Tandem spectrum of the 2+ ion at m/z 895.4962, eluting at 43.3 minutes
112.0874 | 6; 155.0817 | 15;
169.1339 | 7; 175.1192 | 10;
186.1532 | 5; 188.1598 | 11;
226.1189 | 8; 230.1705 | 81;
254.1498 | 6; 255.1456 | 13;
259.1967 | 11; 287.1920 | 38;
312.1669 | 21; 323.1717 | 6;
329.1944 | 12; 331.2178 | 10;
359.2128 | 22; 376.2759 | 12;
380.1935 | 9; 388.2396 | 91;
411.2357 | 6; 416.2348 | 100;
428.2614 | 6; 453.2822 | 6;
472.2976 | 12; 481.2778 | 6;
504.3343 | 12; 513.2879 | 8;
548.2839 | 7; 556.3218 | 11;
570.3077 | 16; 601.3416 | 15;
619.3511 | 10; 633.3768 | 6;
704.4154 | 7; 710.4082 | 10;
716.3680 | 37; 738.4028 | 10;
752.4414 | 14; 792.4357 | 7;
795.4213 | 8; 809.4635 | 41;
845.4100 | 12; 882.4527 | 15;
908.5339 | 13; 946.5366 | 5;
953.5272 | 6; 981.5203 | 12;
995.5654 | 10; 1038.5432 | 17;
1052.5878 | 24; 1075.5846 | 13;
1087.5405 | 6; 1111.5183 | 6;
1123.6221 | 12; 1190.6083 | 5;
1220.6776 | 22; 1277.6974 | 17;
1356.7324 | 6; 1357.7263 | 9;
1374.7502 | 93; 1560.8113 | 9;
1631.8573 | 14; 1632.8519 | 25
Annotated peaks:
175.1192: y1
329.1944: y3
428.2614: y4
556.3218: y6
752.4414: y8
809.4635: y9
908.5339: y10
995.5654: y11
1052.5878: y12
1123.6221: y13
1220.6776: y14
1277.6974: y15
1374.7502: y16
287.1920: b1
416.2348: b2
513.2879: b3
570.3077: b4
738.4028: b6
795.4213: b7
882.4527: b8
981.5203: b9
1038.5432: b10
255.1456: y2-17
312.1669: y3-17
411.2357: y4-17
792.4357: y9-17
1356.7324: y16-18
1357.7263: y16-17
259.1967: a1
388.2396: a2
710.4082: a6
953.5272: a9
155.0817: int(PG)
226.1189: int(GPA)
254.1498: int(VGP)
323.1717: int(PGPA)
380.1935: int(PGPAG)
481.2778: int(PVGAVG)
112.0874: imm R-17
230.1705: tag ion
Plausible peptides:
1) [+229.1629]-GEPGPAGSVGPVGAVGPR [0.99]
Mods: a TMT 6/10/11-plex tag on the N-terminus
Calculated monoisotopic mass: 1788.9685 Da
Precursor mass error: +5.2 ppm
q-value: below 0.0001
Observed mass: 1788.978 Da
Residues whose order the peaks leave open: P11-V12, G13-A14, G16-P17

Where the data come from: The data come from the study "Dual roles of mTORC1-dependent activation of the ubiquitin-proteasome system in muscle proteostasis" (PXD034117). Sample: Mus musculus. Sample details: material: skeletal muscle. Enzyme: trypsin. The instrument was Q Exactive HF.